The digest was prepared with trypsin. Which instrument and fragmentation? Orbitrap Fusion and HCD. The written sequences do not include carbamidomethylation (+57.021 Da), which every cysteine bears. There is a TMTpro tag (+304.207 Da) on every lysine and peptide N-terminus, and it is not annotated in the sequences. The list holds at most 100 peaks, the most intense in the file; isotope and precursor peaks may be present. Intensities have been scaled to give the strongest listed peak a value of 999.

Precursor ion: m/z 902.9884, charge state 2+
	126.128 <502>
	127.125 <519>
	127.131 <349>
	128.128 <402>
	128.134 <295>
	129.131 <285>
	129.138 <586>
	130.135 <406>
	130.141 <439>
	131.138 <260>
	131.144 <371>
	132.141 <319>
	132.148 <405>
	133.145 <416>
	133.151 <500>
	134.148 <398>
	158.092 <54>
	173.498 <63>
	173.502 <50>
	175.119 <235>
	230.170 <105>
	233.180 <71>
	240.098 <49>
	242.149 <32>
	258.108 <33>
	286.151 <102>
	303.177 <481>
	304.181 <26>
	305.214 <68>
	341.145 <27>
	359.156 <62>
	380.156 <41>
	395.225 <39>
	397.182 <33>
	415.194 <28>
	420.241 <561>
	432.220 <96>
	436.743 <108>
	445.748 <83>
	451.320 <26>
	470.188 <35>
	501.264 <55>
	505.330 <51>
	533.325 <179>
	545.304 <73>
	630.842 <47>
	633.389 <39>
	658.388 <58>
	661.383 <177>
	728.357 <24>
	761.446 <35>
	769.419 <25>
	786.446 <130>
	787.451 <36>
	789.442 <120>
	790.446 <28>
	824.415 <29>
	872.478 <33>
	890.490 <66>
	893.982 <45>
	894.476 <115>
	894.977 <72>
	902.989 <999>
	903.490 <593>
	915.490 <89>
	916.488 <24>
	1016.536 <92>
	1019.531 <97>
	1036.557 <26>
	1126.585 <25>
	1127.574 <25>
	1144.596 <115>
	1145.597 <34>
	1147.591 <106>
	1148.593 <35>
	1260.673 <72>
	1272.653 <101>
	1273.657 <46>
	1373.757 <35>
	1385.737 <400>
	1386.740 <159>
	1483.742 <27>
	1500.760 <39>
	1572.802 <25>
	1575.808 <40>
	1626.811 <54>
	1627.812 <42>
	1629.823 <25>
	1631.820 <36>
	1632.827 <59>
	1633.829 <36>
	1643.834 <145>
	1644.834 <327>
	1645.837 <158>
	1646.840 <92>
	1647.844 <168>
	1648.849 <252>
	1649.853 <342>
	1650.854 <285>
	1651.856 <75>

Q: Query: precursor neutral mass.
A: 1803.962 Da [(m/z − 1.00728) × 2].

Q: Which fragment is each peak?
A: y1 175.119, y2 303.177, y3 432.220, y4 545.304, y5 658.388, y6 786.446, y7 915.490, y8 1016.536, y9 1144.596, y10 1272.653, y11 1385.737, b1 420.241, b2 533.325, b3 661.383, b4 789.442, b5 890.490, b6 1019.531, b7 1147.591, b8 1260.673, b9 1373.757, y1-NH3 158.092, y2-NH3 286.151, y3-NH3 415.194, y6-NH3 769.419, y9-H2O 1126.585, y9-NH3 1127.574, b5-H2O 872.478, a2 505.330, a3 633.389, a4 761.446, precursor-H2O^2 893.982, precursor-NH3^2 894.476, precursor^2 902.989, EQ-H2O internal 240.098, IQ internal 242.149, EQ internal 258.108, QTE-H2O internal 341.145, QTE internal 359.156, tag ion 305.214, reporter 126.128, reporter 127.125, reporter 127.131, reporter 128.128, reporter 128.134, reporter 129.131, reporter 129.138, reporter 130.135, reporter 130.141, reporter 131.138, reporter 131.144, reporter 132.141, reporter 132.148, reporter 133.145, reporter 133.151, reporter 134.148, y2 M+1 304.181, y6 M+1 787.451, b4 M+1 790.446, precursor-NH3^2 M+1 894.977, precursor^2 M+1 903.490, y7 M+1 916.488, y9 M+1 1145.597, b7 M+1 1148.593, y10 M+1 1273.657, y11 M+1 1386.740

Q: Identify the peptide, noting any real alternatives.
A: DIQQTEQLIEQR (very strong)

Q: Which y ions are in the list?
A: y1, y2, y3, y4, y5, y6, y7, y8, y9, y10 and y11.

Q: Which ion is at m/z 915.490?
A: At m/z 915.490 the ion is y7, which denotes the last 7 residues (EQLIEQR), charge 1+.

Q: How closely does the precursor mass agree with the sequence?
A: Error in ppm: -1.6 (calculated m/z 902.9898).